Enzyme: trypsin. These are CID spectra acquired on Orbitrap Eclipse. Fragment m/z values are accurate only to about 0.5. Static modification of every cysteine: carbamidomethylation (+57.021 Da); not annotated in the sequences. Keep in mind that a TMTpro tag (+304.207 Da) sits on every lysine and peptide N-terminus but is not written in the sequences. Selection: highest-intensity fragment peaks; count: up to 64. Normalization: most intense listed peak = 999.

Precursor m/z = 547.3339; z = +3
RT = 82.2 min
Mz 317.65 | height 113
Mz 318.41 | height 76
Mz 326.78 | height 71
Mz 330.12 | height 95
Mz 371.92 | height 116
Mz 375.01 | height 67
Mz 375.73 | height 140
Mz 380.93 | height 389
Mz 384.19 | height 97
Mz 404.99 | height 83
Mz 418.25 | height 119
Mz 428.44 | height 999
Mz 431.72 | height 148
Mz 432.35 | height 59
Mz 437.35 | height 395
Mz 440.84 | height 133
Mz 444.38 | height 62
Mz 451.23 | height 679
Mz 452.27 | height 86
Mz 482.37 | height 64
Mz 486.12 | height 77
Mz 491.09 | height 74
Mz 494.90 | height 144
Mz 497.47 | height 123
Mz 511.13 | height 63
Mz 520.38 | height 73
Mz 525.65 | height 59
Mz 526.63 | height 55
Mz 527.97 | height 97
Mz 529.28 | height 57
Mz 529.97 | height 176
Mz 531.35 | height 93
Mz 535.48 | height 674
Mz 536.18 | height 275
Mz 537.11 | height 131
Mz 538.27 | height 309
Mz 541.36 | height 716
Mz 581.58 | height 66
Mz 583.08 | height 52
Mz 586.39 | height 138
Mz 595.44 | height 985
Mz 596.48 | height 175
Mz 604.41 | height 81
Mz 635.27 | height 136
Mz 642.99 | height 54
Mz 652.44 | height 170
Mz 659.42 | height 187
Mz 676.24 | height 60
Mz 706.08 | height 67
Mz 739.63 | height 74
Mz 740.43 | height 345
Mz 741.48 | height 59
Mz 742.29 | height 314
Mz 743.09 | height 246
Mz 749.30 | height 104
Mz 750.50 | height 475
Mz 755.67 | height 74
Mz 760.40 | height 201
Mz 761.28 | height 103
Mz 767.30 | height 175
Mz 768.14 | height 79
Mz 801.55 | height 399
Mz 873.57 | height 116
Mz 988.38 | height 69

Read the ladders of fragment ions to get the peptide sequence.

Precursor m/z 547.3339, charge 3+, neutral mass 1638.980 Da.

y series (read from the C-terminus; start 19.018, water plus a proton):
y1 451.23: +432.21 = K(+304.21)
y2 538.27: +87.04 = S
y3 652.44: +114.17 = N
y4 767.30: +114.86 = D
MH+ - last y ion: 872.69 = a gap of unknown composition

b series, N-terminal residue first, counted from a proton (1.007):
b1 418.25: +417.24 = L/I with the terminal +304.21
b2 531.35: +113.10 = L/I
b? 659.42: +128.07 = maybe Q, or A + G; order not shown
b? 760.40: +100.98 = T
b? 873.57: +113.17 = L/I
b? 988.38: +114.81 = D
Final b -> MH+ less water: 633.60 = a gap of unknown composition

Combined: LL<gap 128.07>TLDNSK. These steps give only the mass of each gap. Each L may be isoleucine.

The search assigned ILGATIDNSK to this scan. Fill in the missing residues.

GA weighs 128.059, for the gap of 128.07.
Total: 1638.980 Da calculated, 1638.980 Da from the precursor.

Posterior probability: 0.99
Fragment ions: [(326.78, "y3(2+)"), (380.93, "b5(2+)"), (384.19, "y4(2+)"), (418.25, "b1"), (428.44, "b6-H2O(2+)"), (431.72, "y5-H2O(2+)"), (437.35, "b6(2+)"), (440.84, "y5(2+)"), (451.23, "y1"), (452.27, "y1 iso1"), (494.90, "b7(2+)"), (531.35, "b2"), (538.27, "y2"), (541.36, "p-H2O(3+)"), (586.39, "b9-H2O(2+)"), (595.44, "b9(2+)"), (635.27, "y3-NH3"), (652.44, "y3"), (659.42, "b4"), (749.30, "y4-H2O"), (760.40, "b5"), (761.28, "b5 iso1"), (767.30, "y4"), (768.14, "y4 iso1"), (873.57, "b6"), (988.38, "b7")]